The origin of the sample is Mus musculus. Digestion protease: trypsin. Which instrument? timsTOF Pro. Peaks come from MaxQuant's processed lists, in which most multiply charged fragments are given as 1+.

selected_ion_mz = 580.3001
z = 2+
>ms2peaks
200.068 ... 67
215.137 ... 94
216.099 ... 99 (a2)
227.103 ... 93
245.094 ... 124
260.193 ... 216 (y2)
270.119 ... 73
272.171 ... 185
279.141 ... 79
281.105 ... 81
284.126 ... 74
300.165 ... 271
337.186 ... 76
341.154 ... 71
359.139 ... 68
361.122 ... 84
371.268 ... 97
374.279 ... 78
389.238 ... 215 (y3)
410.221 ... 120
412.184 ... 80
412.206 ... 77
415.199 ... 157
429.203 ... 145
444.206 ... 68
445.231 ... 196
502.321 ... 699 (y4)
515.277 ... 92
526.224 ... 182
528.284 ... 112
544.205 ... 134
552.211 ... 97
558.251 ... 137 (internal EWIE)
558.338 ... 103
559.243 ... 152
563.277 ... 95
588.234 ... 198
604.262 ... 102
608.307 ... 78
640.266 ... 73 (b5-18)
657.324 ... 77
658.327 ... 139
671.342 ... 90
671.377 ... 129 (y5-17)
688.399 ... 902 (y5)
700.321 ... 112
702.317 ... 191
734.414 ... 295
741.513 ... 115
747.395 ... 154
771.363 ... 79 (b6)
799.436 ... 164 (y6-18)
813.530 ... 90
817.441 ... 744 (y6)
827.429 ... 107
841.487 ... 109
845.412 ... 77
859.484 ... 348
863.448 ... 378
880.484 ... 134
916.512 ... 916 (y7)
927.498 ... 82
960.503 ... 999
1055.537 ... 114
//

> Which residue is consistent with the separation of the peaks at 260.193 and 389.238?
The gap comes to 129.045. The residue that fits is glutamate (E), residue mass 129.043.

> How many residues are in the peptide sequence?
Peptide length = 9 residues.

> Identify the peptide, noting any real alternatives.
NEVEWIELK 0.99